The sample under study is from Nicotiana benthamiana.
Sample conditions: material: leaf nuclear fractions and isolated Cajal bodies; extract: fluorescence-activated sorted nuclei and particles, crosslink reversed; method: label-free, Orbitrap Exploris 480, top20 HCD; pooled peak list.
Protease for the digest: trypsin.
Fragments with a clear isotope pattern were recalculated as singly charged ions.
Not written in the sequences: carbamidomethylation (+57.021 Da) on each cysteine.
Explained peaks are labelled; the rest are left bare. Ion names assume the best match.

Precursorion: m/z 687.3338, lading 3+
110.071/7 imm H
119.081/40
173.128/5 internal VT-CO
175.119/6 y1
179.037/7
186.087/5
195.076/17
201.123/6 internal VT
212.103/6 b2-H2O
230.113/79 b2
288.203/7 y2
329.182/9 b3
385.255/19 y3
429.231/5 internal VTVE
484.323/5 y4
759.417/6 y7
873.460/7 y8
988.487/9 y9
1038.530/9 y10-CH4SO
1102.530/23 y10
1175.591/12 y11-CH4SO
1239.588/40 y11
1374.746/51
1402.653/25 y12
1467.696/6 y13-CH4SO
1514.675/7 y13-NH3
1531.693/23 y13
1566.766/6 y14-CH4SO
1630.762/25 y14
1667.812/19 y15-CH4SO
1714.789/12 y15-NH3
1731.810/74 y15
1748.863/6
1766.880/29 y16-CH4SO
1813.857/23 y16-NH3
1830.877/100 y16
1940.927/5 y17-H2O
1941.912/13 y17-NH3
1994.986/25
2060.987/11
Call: TQVTVEYHNDNGAM[Oxidation]VPLR
Posterior probability: 0.99
Modifications: oxidation on M14
Molecular formula: C87H138N26O30S
Theoretical neutral mass: 2058.9793 Da
Cleavages seen: 14 of 17
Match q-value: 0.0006
Observed mass: 2058.980 Da
Order not shown by the fragments: T1-Q2, G12-M14